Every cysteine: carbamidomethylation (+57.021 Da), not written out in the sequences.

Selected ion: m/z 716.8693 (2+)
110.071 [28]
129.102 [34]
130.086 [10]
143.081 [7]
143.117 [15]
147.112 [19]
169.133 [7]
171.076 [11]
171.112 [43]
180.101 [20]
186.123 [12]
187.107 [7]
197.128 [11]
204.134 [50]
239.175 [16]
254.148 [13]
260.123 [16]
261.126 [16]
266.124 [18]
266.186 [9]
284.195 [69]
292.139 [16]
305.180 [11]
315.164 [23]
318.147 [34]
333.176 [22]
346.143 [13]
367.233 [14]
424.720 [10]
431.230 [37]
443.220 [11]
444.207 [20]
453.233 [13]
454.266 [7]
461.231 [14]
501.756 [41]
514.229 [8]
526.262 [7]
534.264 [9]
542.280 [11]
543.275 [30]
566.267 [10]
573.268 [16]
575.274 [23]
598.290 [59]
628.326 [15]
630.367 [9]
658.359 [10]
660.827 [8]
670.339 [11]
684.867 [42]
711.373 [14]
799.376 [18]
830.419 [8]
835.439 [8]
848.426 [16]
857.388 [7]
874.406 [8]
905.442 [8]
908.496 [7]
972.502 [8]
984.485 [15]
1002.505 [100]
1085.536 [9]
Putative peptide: IGIM[Oxidation]PGHIHQEGK
Estimated confidence: 99%
PTMs: oxidation on M4; Monoisotopic mass: 1431.7293 Da; Bond coverage: 11 of 12; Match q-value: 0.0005; Neutral mass: 1431.724 Da
Interpreted peaks:
ion	m/z
immonium H	110.071
y1-H2O	129.102
y1-NH3	130.086
a2	143.117
y1	147.112
b2	171.112
y2-H2O	186.123
y2-NH3	187.107
y2	204.134
internal-IM[Oxidation]	261.126
internal-HQ	266.124
b3-H2O	266.186
b3	284.195
internal-PGH	292.139
y3-H2O	315.164
internal-GIM[Oxidation]	318.147
y3	333.176
b4-CH4SO	367.233
y7²⁺	424.720
b4	431.230
y4-H2O	443.220
y4-NH3	444.207
y8²⁺	453.233
y4	461.231
y9²⁺	501.756
internal-PGHIH	542.280
y10-CH4SO²⁺	543.275
y10-H2O²⁺	566.267
y10²⁺	575.274
y5	598.290
b7-CH4SO	658.359
internal-PGHIHQ	670.339
precursor-CH4SO²⁺	684.867
y6	711.373
y7-H2O	830.419
b8	835.439
y7	848.426
y8	905.442
b9	972.502
y9-H2O	984.485
y9	1002.505
y10-CH4SO	1085.536

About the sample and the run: Digestion protease: trypsin. The measurements used Q Exactive as the mass spectrometer and HCD for fragmentation.